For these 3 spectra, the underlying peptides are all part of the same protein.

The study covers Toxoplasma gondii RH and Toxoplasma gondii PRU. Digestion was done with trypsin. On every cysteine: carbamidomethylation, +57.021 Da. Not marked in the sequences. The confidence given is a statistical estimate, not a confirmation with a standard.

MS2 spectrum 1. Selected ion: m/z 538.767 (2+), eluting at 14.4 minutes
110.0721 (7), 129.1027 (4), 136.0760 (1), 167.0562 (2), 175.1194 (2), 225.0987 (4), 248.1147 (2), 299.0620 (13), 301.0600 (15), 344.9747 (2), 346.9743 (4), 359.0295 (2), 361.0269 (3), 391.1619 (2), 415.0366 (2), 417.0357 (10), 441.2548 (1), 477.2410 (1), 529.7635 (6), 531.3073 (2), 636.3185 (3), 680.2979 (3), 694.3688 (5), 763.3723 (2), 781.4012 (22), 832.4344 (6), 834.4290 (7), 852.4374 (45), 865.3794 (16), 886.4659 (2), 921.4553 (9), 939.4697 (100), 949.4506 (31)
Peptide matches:
- HSASYWLGR | 0.99
Fragment assignments: y8 at 939.47, y7 at 852.44, y6 at 781.40, y8-H2O at 921.46, y7-H2O at 834.43, imm. H at 110.07, precursor-H2O^2 at 529.76, y5 at 694.37, b2 at 225.10, y1 at 175.12, y4 at 531.31, imm. Y at 136.08

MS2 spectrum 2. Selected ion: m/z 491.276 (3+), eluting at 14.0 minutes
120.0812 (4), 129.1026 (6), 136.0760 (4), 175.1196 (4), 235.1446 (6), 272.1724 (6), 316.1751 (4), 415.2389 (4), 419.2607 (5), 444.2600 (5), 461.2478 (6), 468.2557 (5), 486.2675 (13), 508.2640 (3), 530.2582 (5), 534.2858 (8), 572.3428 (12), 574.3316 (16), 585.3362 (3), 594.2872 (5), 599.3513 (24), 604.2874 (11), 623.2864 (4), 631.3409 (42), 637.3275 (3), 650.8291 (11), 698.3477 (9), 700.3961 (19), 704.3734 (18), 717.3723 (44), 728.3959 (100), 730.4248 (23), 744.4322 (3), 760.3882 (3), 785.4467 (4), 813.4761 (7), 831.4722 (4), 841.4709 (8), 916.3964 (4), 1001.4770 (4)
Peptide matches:
- REISIELPDGSKK | 0.99
Fragment assignments: b6 at 728.40, y6 at 631.34, b5 at 599.35, a6 at 700.40, b4 at 486.27, b7 at 841.47, y5 at 534.29, b8-NH3^2 at 461.25, y1-H2O at 129.10, y4 at 419.26, b4-H2O at 468.26, y6^2 at 316.18, y7 at 744.43

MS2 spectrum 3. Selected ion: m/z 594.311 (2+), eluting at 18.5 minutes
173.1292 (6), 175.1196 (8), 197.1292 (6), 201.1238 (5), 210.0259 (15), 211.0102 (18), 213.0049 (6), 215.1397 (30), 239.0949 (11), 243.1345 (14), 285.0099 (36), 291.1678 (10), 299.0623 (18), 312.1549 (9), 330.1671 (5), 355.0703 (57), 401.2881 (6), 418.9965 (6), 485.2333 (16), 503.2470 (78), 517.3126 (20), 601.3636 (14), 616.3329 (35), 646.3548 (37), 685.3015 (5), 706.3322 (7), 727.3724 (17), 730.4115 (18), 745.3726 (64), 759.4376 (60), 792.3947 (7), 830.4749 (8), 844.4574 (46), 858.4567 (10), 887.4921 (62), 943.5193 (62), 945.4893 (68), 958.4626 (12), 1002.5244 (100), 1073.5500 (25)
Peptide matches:
- EISIELPDGSK | 0.99
Fragment assignments: y5 at 503.25, y9 at 945.49, y7 at 745.37, y6 at 616.33, a2 at 215.14, y7-H2O at 727.37, y5-H2O at 485.23, b2 at 243.13, y3 at 291.17, y8 at 858.46, b3-H2O at 312.15, b3 at 330.17

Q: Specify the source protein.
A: threonine--tRNA ligase (BN1205_007520, B9Q2S1, Toxoplasma gondii).

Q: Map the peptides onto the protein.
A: REISIELPDGSKK (117-129), EISIELPDGSK (118-128), HSASYWLGR (354-362).

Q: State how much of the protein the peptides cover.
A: 3% (22 of 844 residues).